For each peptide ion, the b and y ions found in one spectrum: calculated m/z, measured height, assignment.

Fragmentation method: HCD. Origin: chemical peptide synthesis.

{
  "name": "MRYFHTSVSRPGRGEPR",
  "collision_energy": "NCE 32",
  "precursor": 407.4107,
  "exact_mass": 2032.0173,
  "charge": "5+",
  "peaks": [
  {"mz": 175.12, "abundance": 180, "assignment": "y1"},
  {"mz": 256.81, "abundance": 30, "assignment": "y7^3"},
  {"mz": 272.17, "abundance": 619, "assignment": "y2"},
  {"mz": 288.15, "abundance": 140, "assignment": "b2"},
  {"mz": 336.18, "abundance": 20, "assignment": "y6^2"},
  {"mz": 337.85, "abundance": 20, "assignment": "y9^3"},
  {"mz": 368.17, "abundance": 100, "assignment": "b5^2"},
  {"mz": 370.88, "abundance": 60, "assignment": "y10^3"},
  {"mz": 384.71, "abundance": 300, "assignment": "y7^2"},
  {"mz": 399.89, "abundance": 360, "assignment": "y11^3"},
  {"mz": 401.21, "abundance": 20, "assignment": "y3"},
  {"mz": 418.70, "abundance": 40, "assignment": "b6^2"},
  {"mz": 422.55, "abundance": 20, "assignment": "b10^3"},
  {"mz": 433.57, "abundance": 999, "assignment": "y12^3"},
  {"mz": 451.21, "abundance": 160, "assignment": "b3"},
  {"mz": 458.24, "abundance": 40, "assignment": "y4"},
  {"mz": 462.21, "abundance": 10, "assignment": "b7^2"},
  {"mz": 479.26, "abundance": 120, "assignment": "y13^3"},
  {"mz": 506.28, "abundance": 30, "assignment": "y9^2"},
  {"mz": 528.28, "abundance": 20, "assignment": "y14^3"},
  {"mz": 555.26, "abundance": 10, "assignment": "b9^2"},
  {"mz": 555.81, "abundance": 20, "assignment": "y10^2"},
  {"mz": 598.28, "abundance": 260, "assignment": "b4"},
  {"mz": 649.85, "abundance": 30, "assignment": "y12^2"},
  {"mz": 735.34, "abundance": 20, "assignment": "b5"}
]
}

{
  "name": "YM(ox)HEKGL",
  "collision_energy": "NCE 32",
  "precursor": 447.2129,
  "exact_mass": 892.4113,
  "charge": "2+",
  "peaks": [
  {"mz": 132.10, "abundance": 230, "assignment": "y1"},
  {"mz": 189.12, "abundance": 280, "assignment": "y2"},
  {"mz": 292.16, "abundance": 490, "assignment": "y5^2"},
  {"mz": 311.11, "abundance": 120, "assignment": "b2"},
  {"mz": 317.22, "abundance": 549, "assignment": "y3"},
  {"mz": 353.15, "abundance": 60, "assignment": "b5^2"},
  {"mz": 365.68, "abundance": 310, "assignment": "y6^2"},
  {"mz": 381.67, "abundance": 60, "assignment": "b6^2"},
  {"mz": 446.26, "abundance": 320, "assignment": "y4"},
  {"mz": 448.16, "abundance": 110, "assignment": "b3"},
  {"mz": 577.21, "abundance": 120, "assignment": "b4"},
  {"mz": 583.32, "abundance": 999, "assignment": "y5"},
  {"mz": 705.30, "abundance": 60, "assignment": "b5"},
  {"mz": 730.36, "abundance": 160, "assignment": "y6"},
  {"mz": 762.32, "abundance": 40, "assignment": "b6"}
]
}

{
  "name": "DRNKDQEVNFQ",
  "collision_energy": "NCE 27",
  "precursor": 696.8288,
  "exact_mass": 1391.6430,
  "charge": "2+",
  "peaks": [
  {"mz": 147.08, "abundance": 307, "assignment": "y1"},
  {"mz": 272.14, "abundance": 38, "assignment": "b2"},
  {"mz": 294.14, "abundance": 500, "assignment": "y2"},
  {"mz": 386.18, "abundance": 77, "assignment": "b3"},
  {"mz": 408.19, "abundance": 192, "assignment": "y3"},
  {"mz": 443.70, "abundance": 115, "assignment": "b7^2"},
  {"mz": 493.24, "abundance": 423, "assignment": "b8^2"},
  {"mz": 507.26, "abundance": 38, "assignment": "y4"},
  {"mz": 514.27, "abundance": 192, "assignment": "b4"},
  {"mz": 550.26, "abundance": 692, "assignment": "b9^2"},
  {"mz": 623.79, "abundance": 999, "assignment": "b10^2"},
  {"mz": 629.30, "abundance": 461, "assignment": "b5"},
  {"mz": 639.32, "abundance": 269, "assignment": "y10^2"},
  {"mz": 757.36, "abundance": 230, "assignment": "b6"},
  {"mz": 764.36, "abundance": 77, "assignment": "y6"},
  {"mz": 886.40, "abundance": 538, "assignment": "b7"},
  {"mz": 985.47, "abundance": 884, "assignment": "b8"},
  {"mz": 1099.51, "abundance": 615, "assignment": "b9"},
  {"mz": 1246.58, "abundance": 154, "assignment": "b10"}
]
}

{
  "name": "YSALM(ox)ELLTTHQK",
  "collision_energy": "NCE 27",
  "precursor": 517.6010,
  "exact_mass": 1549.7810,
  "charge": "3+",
  "peaks": [
  {"mz": 147.11, "abundance": 170, "assignment": "y1"},
  {"mz": 251.10, "abundance": 260, "assignment": "b2"},
  {"mz": 275.17, "abundance": 50, "assignment": "y2"},
  {"mz": 364.21, "abundance": 70, "assignment": "y6^2"},
  {"mz": 412.23, "abundance": 50, "assignment": "y3"},
  {"mz": 485.27, "abundance": 40, "assignment": "y8^2"},
  {"mz": 513.28, "abundance": 190, "assignment": "y4"},
  {"mz": 558.79, "abundance": 290, "assignment": "y9^2"},
  {"mz": 614.33, "abundance": 539, "assignment": "y5"},
  {"mz": 615.33, "abundance": 390, "assignment": "y10^2"},
  {"mz": 650.85, "abundance": 849, "assignment": "y11^2"},
  {"mz": 694.37, "abundance": 999, "assignment": "y12^2"},
  {"mz": 711.30, "abundance": 200, "assignment": "b6"},
  {"mz": 727.41, "abundance": 539, "assignment": "y6"},
  {"mz": 824.39, "abundance": 50, "assignment": "b7"},
  {"mz": 840.49, "abundance": 120, "assignment": "y7"},
  {"mz": 969.54, "abundance": 120, "assignment": "y8"}
]
}

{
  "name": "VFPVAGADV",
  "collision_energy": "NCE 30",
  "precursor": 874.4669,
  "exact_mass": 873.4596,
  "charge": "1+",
  "peaks": [
  {"mz": 233.11, "abundance": 150, "assignment": "y2"},
  {"mz": 247.14, "abundance": 280, "assignment": "b2"},
  {"mz": 344.20, "abundance": 330, "assignment": "b3"},
  {"mz": 432.21, "abundance": 230, "assignment": "y5"},
  {"mz": 443.27, "abundance": 110, "assignment": "b4"},
  {"mz": 514.30, "abundance": 130, "assignment": "b5"},
  {"mz": 571.32, "abundance": 50, "assignment": "b6"},
  {"mz": 628.33, "abundance": 999, "assignment": "y7"},
  {"mz": 642.36, "abundance": 80, "assignment": "b7"},
  {"mz": 775.40, "abundance": 90, "assignment": "y8"}
]
}

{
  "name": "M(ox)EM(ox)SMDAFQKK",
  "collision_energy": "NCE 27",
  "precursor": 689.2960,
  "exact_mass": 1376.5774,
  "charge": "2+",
  "peaks": [
  {"mz": 147.11, "abundance": 260, "assignment": "y1"},
  {"mz": 275.21, "abundance": 440, "assignment": "y2"},
  {"mz": 277.09, "abundance": 639, "assignment": "b2"},
  {"mz": 403.27, "abundance": 260, "assignment": "y3"},
  {"mz": 424.12, "abundance": 380, "assignment": "b3"},
  {"mz": 511.15, "abundance": 180, "assignment": "b4"},
  {"mz": 550.33, "abundance": 310, "assignment": "y4"},
  {"mz": 551.26, "abundance": 470, "assignment": "y9^2"},
  {"mz": 615.78, "abundance": 230, "assignment": "y10^2"},
  {"mz": 621.37, "abundance": 709, "assignment": "y5"},
  {"mz": 736.40, "abundance": 470, "assignment": "y6"},
  {"mz": 757.22, "abundance": 390, "assignment": "b6"},
  {"mz": 828.26, "abundance": 140, "assignment": "b7"},
  {"mz": 867.44, "abundance": 380, "assignment": "y7"},
  {"mz": 954.47, "abundance": 999, "assignment": "y8"},
  {"mz": 975.33, "abundance": 70, "assignment": "b8"},
  {"mz": 1101.51, "abundance": 629, "assignment": "y9"},
  {"mz": 1103.38, "abundance": 140, "assignment": "b9"},
  {"mz": 1230.55, "abundance": 170, "assignment": "y10"},
  {"mz": 1231.48, "abundance": 50, "assignment": "b10"}
]
}

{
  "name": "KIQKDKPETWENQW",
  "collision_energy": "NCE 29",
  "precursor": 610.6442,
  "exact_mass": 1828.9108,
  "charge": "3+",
  "peaks": [
  {"mz": 205.10, "abundance": 999, "assignment": "y1"},
  {"mz": 242.19, "abundance": 80, "assignment": "b2"},
  {"mz": 333.16, "abundance": 80, "assignment": "y2"},
  {"mz": 370.24, "abundance": 110, "assignment": "b3"},
  {"mz": 371.23, "abundance": 60, "assignment": "b6^2"},
  {"mz": 419.76, "abundance": 10, "assignment": "b7^2"},
  {"mz": 447.20, "abundance": 20, "assignment": "y3"},
  {"mz": 484.28, "abundance": 70, "assignment": "b8^2"},
  {"mz": 498.34, "abundance": 90, "assignment": "b4"},
  {"mz": 534.81, "abundance": 140, "assignment": "b9^2"},
  {"mz": 613.37, "abundance": 100, "assignment": "b5"},
  {"mz": 627.85, "abundance": 390, "assignment": "b10^2"},
  {"mz": 692.37, "abundance": 659, "assignment": "b11^2"},
  {"mz": 730.84, "abundance": 10, "assignment": "y11^2"},
  {"mz": 749.39, "abundance": 819, "assignment": "b12^2"},
  {"mz": 813.42, "abundance": 949, "assignment": "b13^2"},
  {"mz": 967.56, "abundance": 30, "assignment": "b8"},
  {"mz": 1068.60, "abundance": 30, "assignment": "b9"},
  {"mz": 1254.68, "abundance": 20, "assignment": "b10"}
]
}